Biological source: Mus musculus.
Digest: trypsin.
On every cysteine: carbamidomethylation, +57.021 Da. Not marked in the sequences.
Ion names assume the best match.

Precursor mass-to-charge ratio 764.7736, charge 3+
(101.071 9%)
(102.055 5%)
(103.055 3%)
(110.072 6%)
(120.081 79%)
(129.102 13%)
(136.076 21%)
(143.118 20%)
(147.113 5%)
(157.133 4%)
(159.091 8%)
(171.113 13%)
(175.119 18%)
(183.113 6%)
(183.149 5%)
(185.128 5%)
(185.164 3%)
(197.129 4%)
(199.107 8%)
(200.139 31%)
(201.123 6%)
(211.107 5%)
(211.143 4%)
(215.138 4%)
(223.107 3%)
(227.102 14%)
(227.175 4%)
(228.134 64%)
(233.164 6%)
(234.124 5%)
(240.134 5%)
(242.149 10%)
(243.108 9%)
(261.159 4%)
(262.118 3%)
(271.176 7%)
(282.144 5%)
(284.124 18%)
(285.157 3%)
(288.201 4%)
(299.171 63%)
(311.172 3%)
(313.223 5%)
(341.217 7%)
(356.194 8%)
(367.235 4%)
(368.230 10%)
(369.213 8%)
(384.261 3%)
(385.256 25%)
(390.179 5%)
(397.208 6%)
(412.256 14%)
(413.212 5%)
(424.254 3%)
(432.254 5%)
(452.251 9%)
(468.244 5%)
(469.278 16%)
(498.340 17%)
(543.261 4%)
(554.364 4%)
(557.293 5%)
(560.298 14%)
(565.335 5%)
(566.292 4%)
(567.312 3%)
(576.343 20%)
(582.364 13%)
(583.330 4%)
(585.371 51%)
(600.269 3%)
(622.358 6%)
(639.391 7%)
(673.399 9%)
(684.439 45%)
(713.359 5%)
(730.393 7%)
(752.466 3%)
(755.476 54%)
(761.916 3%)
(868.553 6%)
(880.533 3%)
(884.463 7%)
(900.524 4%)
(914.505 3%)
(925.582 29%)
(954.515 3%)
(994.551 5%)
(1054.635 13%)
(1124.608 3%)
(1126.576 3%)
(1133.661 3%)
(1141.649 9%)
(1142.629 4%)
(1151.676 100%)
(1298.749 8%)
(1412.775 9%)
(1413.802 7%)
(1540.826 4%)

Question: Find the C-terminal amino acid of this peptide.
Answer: Arginine, i.e. R.

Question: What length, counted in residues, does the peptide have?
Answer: 22 amino acid residues.

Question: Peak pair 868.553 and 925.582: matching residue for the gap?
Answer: For a gap of 57.029, the match is glycine (G), with residue mass 57.021.

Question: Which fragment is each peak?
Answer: {"101.071": "imm. Q", "102.055": "imm. E", "120.081": "imm. F", "143.118": "int. IG-CO", "157.133": "int. LA-CO", "171.113": "int. IG", "175.119": "y1", "183.113": "int. SL-H2O", "183.149": "int. LP-CO", "185.128": "int. LA", "199.107": "int. PE-CO", "200.139": "a2", "201.123": "int. SL", "211.107": "b2-NH3", "211.143": "int. LP", "227.102": "int. PE", "228.134": "b2", "234.124": "int. NF-CO", "242.149": "int. IQ", "243.108": "int. QN", "262.118": "int. NF", "271.176": "a3", "282.144": "b3-NH3", "284.124": "int. PEG", "288.201": "y2", "299.171": "b3", "341.217": "int. IGIG", "356.194": "int. IQN", "368.230": "y3-NH3", "384.261": "a4", "385.256": "y3", "390.179": "int. QNF", "397.208": "int. PEGL", "412.256": "b4", "413.212": "int. GIQN", "452.251": "b5-NH3", "468.244": "int. PEGLA", "469.278": "b5", "498.340": "y4", "554.364": "a6", "565.335": "b6-NH3", "567.312": "int. PEGLAV", "576.343": "y11^2+", "582.364": "b6", "585.371": "y5", "622.358": "b7-NH3", "639.391": "b7", "684.439": "y6", "752.466": "b8", "755.476": "y7", "761.916": "y14-H2O^2+", "868.553": "y8", "880.533": "b9", "925.582": "y9", "1054.635": "y10", "1124.608": "b11-NH3", "1133.661": "y11-H2O", "1141.649": "b11", "1151.676": "y11", "1298.749": "y12", "1412.775": "y13", "1540.826": "y14"}

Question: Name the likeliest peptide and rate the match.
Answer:
1) NLAIGIGIQNFPEGLAVSLPLR (prob. 99%)

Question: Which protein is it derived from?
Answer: Zinc transporter ZIP11 (Slc39a11, Q8BWY7), residues 232 to 253.